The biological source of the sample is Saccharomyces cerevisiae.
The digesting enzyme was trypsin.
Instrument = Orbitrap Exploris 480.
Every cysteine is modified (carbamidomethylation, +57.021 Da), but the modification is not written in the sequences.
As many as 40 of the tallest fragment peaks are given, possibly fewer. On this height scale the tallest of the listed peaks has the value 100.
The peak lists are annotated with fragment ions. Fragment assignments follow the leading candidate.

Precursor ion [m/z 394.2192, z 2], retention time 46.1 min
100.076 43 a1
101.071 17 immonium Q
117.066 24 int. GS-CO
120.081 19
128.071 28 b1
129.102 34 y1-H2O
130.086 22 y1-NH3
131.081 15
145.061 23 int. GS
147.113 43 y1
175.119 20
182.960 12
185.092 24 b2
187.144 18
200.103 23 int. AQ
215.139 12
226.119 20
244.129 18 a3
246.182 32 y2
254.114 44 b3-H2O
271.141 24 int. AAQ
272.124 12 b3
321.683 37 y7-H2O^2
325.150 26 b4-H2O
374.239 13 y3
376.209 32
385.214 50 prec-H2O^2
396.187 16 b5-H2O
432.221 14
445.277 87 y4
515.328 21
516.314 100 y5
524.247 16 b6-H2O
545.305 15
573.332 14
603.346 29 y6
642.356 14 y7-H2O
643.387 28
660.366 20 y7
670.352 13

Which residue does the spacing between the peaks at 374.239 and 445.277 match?
Measured gap 71.038 versus residue mass 71.037: a match to alanine (A).

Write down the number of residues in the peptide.
It has 8 residues.

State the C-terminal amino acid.
Lysine [K].

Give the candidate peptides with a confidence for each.
[+27.9949]-VGSAAQVK, very likely, 90%

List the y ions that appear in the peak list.
y1, y2, y3, y4, y5, y6 and y7.

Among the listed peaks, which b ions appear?
b1, b2 and b3.

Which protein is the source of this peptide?
ATP synthase subunit alpha, mitochondrial (ATP1, P07251), residues 411 to 418.

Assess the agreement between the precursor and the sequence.
The calculated value is m/z 394.2191, and the resulting error is +0.4 ppm.